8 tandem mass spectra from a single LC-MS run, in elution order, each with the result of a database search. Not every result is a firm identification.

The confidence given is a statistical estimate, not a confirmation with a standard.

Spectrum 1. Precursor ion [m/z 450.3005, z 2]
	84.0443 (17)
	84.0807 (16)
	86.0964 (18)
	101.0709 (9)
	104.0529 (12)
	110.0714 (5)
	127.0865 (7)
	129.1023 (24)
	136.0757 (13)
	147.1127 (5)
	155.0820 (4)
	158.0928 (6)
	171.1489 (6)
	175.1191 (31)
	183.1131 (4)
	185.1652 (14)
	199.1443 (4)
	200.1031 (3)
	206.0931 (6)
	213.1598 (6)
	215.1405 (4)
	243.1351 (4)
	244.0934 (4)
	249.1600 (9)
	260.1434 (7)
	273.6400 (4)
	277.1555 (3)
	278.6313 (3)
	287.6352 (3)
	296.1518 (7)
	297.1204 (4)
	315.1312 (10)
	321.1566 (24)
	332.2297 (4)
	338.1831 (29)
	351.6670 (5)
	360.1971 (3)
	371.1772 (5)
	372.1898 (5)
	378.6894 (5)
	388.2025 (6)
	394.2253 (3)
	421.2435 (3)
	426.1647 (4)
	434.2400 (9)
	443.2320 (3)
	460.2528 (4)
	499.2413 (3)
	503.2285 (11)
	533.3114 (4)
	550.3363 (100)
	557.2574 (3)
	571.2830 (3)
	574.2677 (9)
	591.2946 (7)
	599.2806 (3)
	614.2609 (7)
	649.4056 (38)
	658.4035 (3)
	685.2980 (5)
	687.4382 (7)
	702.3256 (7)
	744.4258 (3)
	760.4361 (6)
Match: VLEILGKK
Estimated confidence: favoured
Labelled peaks:
- 147.1127: y1
- 332.2297: y3
- 687.4382: y6
- 213.1598: b2
- 129.1023: y1-H2O
- 185.1652: a2
- 84.0443: imm E-H2O
- 84.0807: imm K-NH3
- 86.0964: imm L/I

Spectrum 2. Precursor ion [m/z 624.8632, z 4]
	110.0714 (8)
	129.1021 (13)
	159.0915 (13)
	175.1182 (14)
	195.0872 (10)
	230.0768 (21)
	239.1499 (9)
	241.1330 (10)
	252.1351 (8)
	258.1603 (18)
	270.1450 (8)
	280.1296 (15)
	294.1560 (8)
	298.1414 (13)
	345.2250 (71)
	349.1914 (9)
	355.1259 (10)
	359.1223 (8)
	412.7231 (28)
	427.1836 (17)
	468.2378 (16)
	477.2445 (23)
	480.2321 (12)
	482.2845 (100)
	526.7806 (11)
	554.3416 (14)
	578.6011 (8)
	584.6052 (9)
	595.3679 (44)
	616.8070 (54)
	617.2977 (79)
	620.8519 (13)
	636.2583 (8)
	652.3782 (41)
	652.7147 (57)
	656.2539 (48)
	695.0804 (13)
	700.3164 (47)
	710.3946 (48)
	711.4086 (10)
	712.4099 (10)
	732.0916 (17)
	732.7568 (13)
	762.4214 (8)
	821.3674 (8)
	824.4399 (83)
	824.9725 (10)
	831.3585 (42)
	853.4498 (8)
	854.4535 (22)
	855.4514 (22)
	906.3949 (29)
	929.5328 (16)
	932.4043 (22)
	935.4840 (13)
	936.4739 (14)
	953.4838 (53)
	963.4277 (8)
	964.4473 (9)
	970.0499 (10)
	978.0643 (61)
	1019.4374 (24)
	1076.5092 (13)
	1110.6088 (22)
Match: WVQKPPLNIQRPLVDSAGPRPK
Estimated confidence: uncertain
Labelled peaks:
- 554.3416: y5
- 712.4099: y7
- 929.5328: y17++
- 978.0643: y18++
- 652.3782: y18+++
- 695.0804: y19+++
- 129.1021: y1-H2O
- 258.1603: a2
- 159.0915: imm W
- 652.7147: y18+++ 13C
Probably mixed in: DNSTMGYMMAK (2+), giving b2 230.0768, y3 349.1914, y4 480.2321, y6 700.3164, y7 831.3585, y8 932.4043, y9 1019.4374

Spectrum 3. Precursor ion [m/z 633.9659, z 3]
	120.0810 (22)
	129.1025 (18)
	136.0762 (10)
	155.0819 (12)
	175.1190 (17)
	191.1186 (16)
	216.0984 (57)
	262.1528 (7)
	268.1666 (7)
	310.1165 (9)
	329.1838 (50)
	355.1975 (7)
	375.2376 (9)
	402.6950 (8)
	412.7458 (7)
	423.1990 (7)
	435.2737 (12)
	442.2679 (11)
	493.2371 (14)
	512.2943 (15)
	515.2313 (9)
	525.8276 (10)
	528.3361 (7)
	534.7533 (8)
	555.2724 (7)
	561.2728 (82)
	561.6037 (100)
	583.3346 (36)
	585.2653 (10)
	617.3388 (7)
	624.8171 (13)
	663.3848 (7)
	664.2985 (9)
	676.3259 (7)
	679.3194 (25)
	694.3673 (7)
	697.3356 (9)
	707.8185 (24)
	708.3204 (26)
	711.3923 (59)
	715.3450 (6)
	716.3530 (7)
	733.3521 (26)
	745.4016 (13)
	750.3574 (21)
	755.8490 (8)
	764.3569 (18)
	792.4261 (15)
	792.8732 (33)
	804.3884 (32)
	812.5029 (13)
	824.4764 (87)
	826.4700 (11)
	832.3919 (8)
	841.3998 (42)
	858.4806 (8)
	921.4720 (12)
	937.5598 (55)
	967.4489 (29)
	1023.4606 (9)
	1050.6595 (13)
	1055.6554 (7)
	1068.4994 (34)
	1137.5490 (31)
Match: FAPGLSC(cam)VTYAGDKEER
Estimated confidence: probable
PTMs: carbamidomethylation on C7; Precursor error: -3.9 ppm; Cleavages seen: 11 of 16; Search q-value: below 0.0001
Labelled peaks:
- 175.1190: y1
- 676.3259: y5
- 733.3521: y6
- 804.3884: y7
- 402.6950: y7++
- 967.4489: y8
- 1068.4994: y9
- 534.7533: y9++
- 664.2985: y11++
- 707.8185: y12++
- 764.3569: y13++
- 792.8732: y14++
- 841.3998: y15++
- 832.3919: b8
- 715.3450: y6-H2O
- 755.8490: y13-NH3++
- 191.1186: a2
- 268.1666: internal-PGL
- 355.1975: internal-PGLS
- 515.2313: internal-PGLSC(cam)
- 120.0810: imm F
- 136.0762: imm Y
- 708.3204: y12++ 13C
Probably mixed in: TNLLLQAHLSR (2+), giving b2 216.0984, y2 262.1528, b3 329.1838, y3 375.2376, b4 442.2679, y4 512.2943, y5 583.3346, y6 711.3923, y7 824.4764, y8 937.5598

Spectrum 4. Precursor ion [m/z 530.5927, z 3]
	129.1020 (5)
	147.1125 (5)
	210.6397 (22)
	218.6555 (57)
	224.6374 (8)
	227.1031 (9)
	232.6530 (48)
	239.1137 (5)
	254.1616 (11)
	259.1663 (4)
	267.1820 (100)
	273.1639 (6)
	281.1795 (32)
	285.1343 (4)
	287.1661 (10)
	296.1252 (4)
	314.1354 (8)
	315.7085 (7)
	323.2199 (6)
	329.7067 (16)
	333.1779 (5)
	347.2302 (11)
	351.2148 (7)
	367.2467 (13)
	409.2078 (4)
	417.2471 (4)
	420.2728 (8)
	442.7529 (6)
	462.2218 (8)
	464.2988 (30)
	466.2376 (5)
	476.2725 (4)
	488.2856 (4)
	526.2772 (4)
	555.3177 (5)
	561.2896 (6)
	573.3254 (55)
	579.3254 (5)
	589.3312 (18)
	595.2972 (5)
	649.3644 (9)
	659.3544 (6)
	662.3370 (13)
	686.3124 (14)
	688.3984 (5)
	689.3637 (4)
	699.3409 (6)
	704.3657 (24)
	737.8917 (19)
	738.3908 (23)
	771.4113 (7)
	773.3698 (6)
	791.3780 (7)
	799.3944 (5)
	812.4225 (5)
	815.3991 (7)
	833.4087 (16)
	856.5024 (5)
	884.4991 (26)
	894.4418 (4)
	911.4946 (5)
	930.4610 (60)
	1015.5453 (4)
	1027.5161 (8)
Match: FHAIGC(cam)LETVEGEK
Estimated confidence: probable
PTMs: carbamidomethylation on C6; Precursor error: +0.5 ppm; Cleavages seen: 9 of 13; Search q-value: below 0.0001
Labelled peaks:
- 147.1125: y1
- 333.1779: y3
- 462.2218: y4
- 561.2896: y5
- 662.3370: y6
- 791.3780: y7
- 285.1343: b2
- 526.2772: b5
- 686.3124: b6
- 799.3944: b7
- 129.1020: y1-H2O
- 773.3698: y7-H2O
Probably mixed in: LPRPPPPEMPESLK (3+), giving y3 347.2302, b3 367.2467, b4 464.2988, y4 476.2725, y5 573.3254, y6 704.3657, y7 833.4087, b8 884.4991, y8 930.4610, b9 1015.5453, y9 1027.5161

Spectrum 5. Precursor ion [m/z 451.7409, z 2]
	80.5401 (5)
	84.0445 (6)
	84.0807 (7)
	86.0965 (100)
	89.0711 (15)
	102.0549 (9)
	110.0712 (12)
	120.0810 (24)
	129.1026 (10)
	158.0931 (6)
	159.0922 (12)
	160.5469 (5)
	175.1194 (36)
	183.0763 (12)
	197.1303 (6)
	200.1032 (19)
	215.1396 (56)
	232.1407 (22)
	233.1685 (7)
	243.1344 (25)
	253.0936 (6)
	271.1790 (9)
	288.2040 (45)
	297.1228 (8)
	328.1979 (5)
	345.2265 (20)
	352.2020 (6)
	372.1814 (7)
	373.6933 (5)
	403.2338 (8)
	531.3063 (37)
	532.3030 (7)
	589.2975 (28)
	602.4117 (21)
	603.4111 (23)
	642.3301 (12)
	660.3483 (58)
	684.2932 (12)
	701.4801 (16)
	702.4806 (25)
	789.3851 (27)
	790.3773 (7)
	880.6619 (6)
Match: LEEWLGR
Estimated confidence: secure
PTMs: none; Precursor error: +1.6 ppm; Cleavages seen: 6 of 6; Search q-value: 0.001
Labelled peaks:
- 175.1194: y1
- 232.1407: y2
- 345.2265: y3
- 531.3063: y4
- 660.3483: y5
- 789.3851: y6
- 243.1344: b2
- 372.1814: b3
- 158.0931: y1-NH3
- 328.1979: y3-NH3
- 642.3301: y5-H2O
- 215.1396: a2
- 84.0445: imm E-H2O
- 86.0965: imm L/I
- 102.0549: imm E
- 159.0922: imm W

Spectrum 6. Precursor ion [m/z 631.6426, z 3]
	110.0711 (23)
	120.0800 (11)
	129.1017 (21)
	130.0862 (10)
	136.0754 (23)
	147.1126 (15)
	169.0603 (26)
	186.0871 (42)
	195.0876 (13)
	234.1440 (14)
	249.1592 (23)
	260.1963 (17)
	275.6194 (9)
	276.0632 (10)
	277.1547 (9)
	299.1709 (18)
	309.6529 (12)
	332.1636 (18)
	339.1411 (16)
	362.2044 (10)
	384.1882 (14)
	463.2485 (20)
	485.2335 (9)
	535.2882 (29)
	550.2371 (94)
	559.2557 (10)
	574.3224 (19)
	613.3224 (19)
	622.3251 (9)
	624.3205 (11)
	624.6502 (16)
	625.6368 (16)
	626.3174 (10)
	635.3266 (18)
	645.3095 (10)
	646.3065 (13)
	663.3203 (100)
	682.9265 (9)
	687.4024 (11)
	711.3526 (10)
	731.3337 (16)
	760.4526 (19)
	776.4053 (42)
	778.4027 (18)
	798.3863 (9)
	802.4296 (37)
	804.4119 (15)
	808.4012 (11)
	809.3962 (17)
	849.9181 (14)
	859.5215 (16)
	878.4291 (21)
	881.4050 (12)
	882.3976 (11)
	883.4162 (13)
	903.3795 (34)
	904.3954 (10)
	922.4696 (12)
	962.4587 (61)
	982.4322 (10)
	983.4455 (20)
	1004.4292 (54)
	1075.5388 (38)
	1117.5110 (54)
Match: FMDRLLSLMVC(cam)NHEK
Estimated confidence: favoured
Labelled peaks:
- 147.1126: y1
- 1117.5110: y9
- 559.2557: y9++
- 550.2371: b4
- 275.6194: b4++
- 663.3203: b5
- 332.1636: b5++
- 776.4053: b6
- 809.3962: b13++
- 129.1017: y1-H2O
- 130.0862: y1-NH3
- 645.3095: b5-H2O
- 646.3065: b5-NH3
- 635.3266: a5
- 625.6368: parent-H2O+++
- 110.0711: imm H
- 120.0800: imm F
Probably mixed in: GQLC(cam)DLNAELK (2+), giving b2 186.0871, y2 260.1963, b3 299.1709, y6 687.4024, y8 962.4587, y9 1075.5388

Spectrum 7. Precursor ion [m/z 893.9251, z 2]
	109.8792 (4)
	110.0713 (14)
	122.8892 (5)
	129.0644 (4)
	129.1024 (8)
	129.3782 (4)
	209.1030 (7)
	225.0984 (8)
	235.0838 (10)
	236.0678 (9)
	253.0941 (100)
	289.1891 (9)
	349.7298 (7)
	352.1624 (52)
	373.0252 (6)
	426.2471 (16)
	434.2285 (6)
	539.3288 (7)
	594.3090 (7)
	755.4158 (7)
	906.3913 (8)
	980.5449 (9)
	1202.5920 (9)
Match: DHVFSSMVESELHAAK
Estimated confidence: probable
PTMs: none; Precursor error: +0.0 ppm; Cleavages seen: 6 of 15; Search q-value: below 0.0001
Labelled peaks:
- 289.1891: y3
- 426.2471: y4
- 539.3288: y5
- 755.4158: y7
- 253.0941: b2
- 352.1624: b3
- 129.1024: y1-H2O
- 235.0838: b2-H2O
- 225.0984: a2
- 209.1030: internal-HA
- 110.0713: imm H

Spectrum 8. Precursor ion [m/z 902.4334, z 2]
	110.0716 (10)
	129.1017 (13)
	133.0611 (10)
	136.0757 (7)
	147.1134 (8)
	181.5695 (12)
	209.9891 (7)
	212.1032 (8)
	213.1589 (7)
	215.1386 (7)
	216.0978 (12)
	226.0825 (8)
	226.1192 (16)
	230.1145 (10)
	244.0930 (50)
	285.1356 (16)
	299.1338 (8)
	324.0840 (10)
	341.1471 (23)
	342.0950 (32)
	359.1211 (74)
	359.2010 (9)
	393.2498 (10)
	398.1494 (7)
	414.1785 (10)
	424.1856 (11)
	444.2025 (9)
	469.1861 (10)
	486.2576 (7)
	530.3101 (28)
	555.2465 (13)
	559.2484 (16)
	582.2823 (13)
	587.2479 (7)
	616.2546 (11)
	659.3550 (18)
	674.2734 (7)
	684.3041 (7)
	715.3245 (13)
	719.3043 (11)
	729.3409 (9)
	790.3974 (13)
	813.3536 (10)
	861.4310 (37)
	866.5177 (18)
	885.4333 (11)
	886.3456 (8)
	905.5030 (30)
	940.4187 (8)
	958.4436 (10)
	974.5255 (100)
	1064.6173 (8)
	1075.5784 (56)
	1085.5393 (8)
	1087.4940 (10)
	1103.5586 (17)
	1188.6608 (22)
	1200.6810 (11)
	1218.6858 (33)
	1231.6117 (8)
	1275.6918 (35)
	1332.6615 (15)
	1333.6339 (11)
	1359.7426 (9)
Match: DQDLTQEIAMEHFVK
Estimated confidence: secure
PTMs: none; Precursor error: +0.7 ppm; Cleavages seen: 12 of 14; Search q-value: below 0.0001
Labelled peaks:
- 147.1134: y1
- 393.2498: y3
- 530.3101: y4
- 659.3550: y5
- 790.3974: y6
- 861.4310: y7
- 974.5255: y8
- 1103.5586: y9
- 1231.6117: y10
- 1332.6615: y11
- 244.0930: b2
- 359.1211: b3
- 129.1017: y1-H2O
- 1085.5393: y9-H2O
- 226.0825: b2-H2O
- 342.0950: b3-NH3
- 555.2465: b5-H2O
- 216.0978: a2
- 212.1032: internal-TQ-H2O
- 215.1386: internal-LT
- 230.1145: internal-TQ
- 285.1356: internal-HF
- 398.1494: internal-MEH
- 414.1785: internal-EHF
- 469.1861: internal-AMEH
- 110.0716: imm H

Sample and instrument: The analysed material came from Homo sapiens. Protease for the digest: trypsin. Acquired on Orbitrap Eclipse with HCD.